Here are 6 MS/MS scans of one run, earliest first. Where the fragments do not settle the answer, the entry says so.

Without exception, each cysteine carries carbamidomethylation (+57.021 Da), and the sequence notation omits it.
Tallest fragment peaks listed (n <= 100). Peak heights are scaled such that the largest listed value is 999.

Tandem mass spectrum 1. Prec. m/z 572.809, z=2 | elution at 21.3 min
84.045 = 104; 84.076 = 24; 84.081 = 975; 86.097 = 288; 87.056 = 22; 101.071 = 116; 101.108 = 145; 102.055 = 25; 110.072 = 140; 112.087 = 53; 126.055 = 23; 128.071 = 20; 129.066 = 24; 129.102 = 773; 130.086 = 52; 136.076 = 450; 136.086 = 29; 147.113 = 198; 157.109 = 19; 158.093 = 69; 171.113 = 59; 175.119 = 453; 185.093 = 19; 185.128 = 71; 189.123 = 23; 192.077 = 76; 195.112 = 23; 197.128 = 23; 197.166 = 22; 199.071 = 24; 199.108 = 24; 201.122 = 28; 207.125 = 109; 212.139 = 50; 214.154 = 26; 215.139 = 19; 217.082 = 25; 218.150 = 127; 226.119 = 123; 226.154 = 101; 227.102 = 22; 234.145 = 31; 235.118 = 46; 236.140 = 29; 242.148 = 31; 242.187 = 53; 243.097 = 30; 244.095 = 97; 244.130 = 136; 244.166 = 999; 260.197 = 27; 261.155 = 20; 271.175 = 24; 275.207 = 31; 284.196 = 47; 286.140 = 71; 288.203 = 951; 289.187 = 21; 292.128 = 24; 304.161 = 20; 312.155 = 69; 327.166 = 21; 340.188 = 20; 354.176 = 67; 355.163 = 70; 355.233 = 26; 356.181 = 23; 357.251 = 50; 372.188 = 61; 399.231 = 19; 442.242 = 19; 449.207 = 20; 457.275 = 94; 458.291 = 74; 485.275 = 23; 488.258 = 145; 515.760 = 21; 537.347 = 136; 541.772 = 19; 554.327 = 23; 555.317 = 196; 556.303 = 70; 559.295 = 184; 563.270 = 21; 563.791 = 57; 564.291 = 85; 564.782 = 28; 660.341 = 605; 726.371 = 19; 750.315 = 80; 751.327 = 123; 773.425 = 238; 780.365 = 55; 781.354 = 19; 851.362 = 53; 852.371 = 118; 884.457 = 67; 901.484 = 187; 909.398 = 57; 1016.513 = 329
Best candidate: KDQITAGNAAR
Certainty: secure
Assigned peaks: 84.045 (imm Q-NH3); 84.081 (imm K-NH3); 86.097 (imm L/I); 87.056 (imm N); 101.071 (imm Q); 101.108 (a1); 112.087 (imm R-NH3); 157.109 (y1-H2O); 158.093 (y1-NH3); 175.119 (y1); 226.119 (b2-H2O); 227.102 (b2-NH3); 244.130 (b2); 354.176 (b3-H2O); 355.163 (b3-NH3); 372.188 (b3); 442.242 (y9-H2O++); 457.275 (a4); 485.275 (b4); 488.258 (y5); 559.295 (y6); 564.291 (parent-NH3++); 660.341 (y7); 773.425 (y8); 884.457 (y9-NH3); 901.484 (y9); 1016.513 (y10)

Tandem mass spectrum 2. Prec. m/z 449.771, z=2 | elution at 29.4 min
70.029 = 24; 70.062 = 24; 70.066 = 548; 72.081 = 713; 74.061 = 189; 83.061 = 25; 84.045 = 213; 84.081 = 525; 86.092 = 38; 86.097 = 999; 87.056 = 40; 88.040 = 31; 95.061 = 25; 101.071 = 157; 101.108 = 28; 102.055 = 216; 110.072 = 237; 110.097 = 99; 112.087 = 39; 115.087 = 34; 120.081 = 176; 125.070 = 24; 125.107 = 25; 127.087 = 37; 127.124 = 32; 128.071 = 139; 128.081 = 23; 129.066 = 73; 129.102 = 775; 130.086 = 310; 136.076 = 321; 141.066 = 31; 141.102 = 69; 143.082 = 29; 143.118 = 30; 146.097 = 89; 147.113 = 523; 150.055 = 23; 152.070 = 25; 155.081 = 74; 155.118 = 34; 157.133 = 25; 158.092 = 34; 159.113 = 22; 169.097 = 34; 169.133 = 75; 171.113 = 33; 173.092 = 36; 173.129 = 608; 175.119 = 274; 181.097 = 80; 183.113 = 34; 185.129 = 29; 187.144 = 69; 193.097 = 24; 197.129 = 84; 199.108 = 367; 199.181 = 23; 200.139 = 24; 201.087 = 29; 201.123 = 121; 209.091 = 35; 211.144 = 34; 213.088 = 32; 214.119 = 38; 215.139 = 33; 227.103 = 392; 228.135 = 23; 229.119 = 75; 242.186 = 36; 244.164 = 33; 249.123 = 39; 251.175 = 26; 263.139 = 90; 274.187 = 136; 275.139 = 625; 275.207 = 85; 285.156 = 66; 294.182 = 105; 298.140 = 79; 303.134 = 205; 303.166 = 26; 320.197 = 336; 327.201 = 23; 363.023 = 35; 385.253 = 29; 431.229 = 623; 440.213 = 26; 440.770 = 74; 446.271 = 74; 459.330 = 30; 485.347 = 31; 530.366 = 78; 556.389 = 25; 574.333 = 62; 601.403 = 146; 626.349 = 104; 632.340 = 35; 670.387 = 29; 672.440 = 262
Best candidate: [Delta:H(2)C(2)]-EAAAAALKK
Certainty: outside chance
Assigned peaks: 84.045 (imm E-H2O); 84.081 (imm K-NH3); 86.097 (imm L/I); 101.108 (imm K); 102.055 (imm E); 128.071 (a1); 129.102 (y1-H2O); 130.086 (y1-NH3); 147.113 (y1); 199.108 (a2); 209.091 (b2-H2O); 214.119 (internal AAA); 227.103 (b2); 275.207 (y2); 285.156 (internal AAAA); 298.140 (b3); 327.201 (internal AAAL); 440.213 (b5); 440.770 (parent-H2O++); 459.330 (y4); 530.366 (y5); 601.403 (y6); 672.440 (y7)

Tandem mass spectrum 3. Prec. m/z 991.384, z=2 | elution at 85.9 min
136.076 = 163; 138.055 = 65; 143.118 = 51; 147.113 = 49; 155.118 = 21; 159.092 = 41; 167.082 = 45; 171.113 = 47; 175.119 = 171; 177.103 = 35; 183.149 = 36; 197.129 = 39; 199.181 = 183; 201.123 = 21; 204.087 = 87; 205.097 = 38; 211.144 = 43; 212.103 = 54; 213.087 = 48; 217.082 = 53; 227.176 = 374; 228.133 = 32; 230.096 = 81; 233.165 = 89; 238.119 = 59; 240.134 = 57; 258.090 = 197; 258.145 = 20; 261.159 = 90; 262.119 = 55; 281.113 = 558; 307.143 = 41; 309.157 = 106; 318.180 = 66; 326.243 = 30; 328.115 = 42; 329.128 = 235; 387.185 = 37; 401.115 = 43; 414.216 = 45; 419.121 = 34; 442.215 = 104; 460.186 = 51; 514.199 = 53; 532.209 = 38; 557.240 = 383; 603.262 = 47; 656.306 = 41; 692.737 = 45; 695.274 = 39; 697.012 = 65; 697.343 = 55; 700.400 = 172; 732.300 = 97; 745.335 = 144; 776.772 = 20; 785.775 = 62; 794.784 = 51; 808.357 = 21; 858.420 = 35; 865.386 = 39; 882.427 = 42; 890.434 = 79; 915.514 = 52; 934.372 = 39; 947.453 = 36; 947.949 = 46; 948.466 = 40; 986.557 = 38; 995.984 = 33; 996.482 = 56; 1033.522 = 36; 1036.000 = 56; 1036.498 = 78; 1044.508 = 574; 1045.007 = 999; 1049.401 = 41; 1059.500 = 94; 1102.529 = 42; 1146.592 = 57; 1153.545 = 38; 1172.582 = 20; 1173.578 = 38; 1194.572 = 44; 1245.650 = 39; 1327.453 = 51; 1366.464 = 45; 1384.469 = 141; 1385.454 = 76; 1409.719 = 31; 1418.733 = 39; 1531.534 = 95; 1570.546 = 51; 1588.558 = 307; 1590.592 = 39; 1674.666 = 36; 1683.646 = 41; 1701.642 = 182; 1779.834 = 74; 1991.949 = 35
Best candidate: KEESEESDDDM[Dioxidation]GFGLFD
Certainty: probable
Assigned peaks: 240.134 (b2-H2O); 258.145 (b2); 262.119 (internal GFG); 281.113 (y2); 318.180 (internal FGL); 387.185 (b3); 603.262 (b5); 692.737 (b12++); 732.300 (b6); 785.775 (b14-H2O++); 794.784 (b14++); 934.372 (b8); 1327.453 (b11); 1366.464 (b12-H2O); 1384.469 (b12); 1531.534 (b13); 1570.546 (b14-H2O); 1588.558 (b14); 1683.646 (b15-H2O); 1701.642 (b15)

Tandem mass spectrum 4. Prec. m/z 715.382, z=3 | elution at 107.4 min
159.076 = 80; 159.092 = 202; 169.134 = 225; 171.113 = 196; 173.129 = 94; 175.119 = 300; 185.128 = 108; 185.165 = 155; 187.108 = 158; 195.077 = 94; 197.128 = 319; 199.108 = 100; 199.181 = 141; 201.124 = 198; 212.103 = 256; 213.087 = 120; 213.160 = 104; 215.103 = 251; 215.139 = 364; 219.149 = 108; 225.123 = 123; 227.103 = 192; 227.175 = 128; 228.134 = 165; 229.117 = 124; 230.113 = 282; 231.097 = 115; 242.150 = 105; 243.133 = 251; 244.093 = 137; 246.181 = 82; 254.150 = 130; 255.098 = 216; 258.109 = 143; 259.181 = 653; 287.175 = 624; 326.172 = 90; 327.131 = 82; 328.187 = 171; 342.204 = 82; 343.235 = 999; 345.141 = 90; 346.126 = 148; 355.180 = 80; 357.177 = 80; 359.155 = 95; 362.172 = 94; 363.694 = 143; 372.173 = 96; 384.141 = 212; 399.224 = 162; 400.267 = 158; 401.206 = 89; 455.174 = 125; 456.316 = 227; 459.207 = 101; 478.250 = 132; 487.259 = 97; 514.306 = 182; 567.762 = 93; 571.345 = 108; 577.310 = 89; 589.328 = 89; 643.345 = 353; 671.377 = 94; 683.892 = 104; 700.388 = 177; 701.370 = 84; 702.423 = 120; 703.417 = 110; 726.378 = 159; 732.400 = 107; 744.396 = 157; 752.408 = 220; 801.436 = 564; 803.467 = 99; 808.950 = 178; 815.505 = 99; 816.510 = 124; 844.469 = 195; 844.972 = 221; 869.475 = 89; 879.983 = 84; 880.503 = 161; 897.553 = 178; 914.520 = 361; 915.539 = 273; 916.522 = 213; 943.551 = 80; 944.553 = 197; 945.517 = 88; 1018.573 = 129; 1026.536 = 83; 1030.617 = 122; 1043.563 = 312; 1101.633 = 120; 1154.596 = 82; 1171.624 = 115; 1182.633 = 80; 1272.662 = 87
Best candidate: [Delta:H(2)C(2)]-LFLNETQTQEITEDIPVK
Certainty: probable
Assigned peaks: 246.181 (y2); 259.181 (a2); 287.175 (b2); 326.172 (internal DIP); 327.131 (internal NET-H2O); 343.235 (y3); 345.141 (internal NET); 346.126 (internal TED); 357.177 (internal LNE); 359.155 (internal ETQ); 456.316 (y4); 459.207 (internal ITED); 514.306 (b4); 571.345 (y5); 577.310 (y10-H2O++); 643.345 (b5); 700.388 (y6); 726.378 (b6-H2O); 744.396 (b6); 801.436 (y7); 914.520 (y8); 1026.536 (y9-NH3); 1043.563 (y9); 1154.596 (y10-NH3); 1171.624 (y10); 1272.662 (y11)

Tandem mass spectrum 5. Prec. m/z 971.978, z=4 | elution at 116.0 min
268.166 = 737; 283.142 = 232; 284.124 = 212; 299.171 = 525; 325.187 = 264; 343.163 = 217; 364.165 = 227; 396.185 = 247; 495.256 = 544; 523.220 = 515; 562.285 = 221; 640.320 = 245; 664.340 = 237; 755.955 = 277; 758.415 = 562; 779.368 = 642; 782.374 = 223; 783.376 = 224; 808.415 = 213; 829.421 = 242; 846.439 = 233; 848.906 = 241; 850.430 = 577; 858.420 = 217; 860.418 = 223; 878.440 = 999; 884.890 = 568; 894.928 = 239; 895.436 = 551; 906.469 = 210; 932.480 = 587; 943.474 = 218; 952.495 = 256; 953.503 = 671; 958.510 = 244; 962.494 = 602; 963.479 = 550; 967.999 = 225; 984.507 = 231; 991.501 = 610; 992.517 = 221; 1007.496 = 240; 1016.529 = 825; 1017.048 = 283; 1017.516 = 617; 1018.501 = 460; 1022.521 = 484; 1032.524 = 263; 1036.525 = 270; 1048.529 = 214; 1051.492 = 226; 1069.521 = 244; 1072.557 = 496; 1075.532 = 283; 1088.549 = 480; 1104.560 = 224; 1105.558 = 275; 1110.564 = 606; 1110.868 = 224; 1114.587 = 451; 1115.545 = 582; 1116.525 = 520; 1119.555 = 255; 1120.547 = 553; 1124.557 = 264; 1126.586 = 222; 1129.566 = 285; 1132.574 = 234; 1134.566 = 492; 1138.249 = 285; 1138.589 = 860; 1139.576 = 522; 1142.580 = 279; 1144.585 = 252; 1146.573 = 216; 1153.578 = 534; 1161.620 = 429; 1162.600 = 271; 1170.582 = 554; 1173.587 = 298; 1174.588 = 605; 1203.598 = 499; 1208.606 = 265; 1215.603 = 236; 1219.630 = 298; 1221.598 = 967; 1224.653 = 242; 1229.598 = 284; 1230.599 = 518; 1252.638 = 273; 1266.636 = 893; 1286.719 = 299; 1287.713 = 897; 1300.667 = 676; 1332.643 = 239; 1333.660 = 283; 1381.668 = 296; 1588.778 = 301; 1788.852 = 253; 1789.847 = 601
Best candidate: unknown

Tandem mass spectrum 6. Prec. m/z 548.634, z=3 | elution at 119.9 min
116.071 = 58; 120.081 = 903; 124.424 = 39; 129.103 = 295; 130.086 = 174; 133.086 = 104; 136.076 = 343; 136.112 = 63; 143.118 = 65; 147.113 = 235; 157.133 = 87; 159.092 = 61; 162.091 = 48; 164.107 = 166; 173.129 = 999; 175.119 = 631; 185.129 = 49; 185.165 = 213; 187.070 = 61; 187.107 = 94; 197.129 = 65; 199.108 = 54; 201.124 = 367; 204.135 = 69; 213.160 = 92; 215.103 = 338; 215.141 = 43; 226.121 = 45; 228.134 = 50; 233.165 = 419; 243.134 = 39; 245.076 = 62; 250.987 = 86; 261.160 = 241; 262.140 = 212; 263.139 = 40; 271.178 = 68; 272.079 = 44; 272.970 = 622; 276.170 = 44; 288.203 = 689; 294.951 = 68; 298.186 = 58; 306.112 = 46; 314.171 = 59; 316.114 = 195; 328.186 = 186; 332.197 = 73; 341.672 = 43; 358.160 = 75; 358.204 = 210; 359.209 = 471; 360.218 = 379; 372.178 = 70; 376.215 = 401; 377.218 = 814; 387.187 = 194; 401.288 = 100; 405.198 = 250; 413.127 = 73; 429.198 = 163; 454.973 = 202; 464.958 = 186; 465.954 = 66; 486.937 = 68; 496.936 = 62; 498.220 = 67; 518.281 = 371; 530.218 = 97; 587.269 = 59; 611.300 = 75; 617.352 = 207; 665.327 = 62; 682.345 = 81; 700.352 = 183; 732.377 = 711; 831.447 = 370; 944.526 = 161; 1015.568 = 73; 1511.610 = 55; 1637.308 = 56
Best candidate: SLADELALVDVLE[Methyl]DK
Certainty: probable
Assigned peaks: 129.103 (y1-H2O); 130.086 (y1-NH3); 147.113 (y1); 173.129 (a2); 201.124 (b2); 262.140 (y2); 314.171 (internal ELA); 316.114 (internal ADE); 328.186 (internal LVD); 358.160 (internal DEL); 372.178 (internal LE[Methyl]D); 387.187 (b4); 405.198 (y3); 429.198 (internal LADE); 498.220 (b5-H2O); 518.281 (y4); 611.300 (b6-H2O); 617.352 (y5); 682.345 (b7-H2O); 700.352 (b7); 732.377 (y6); 831.447 (y7); 944.526 (y8); 1015.568 (y9)

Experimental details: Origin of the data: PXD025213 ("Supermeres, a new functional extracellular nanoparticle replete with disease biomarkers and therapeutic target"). Derived from Homo sapiens. The proteins were cleaved with trypsin. Acquisition: HCD on Q Exactive Plus.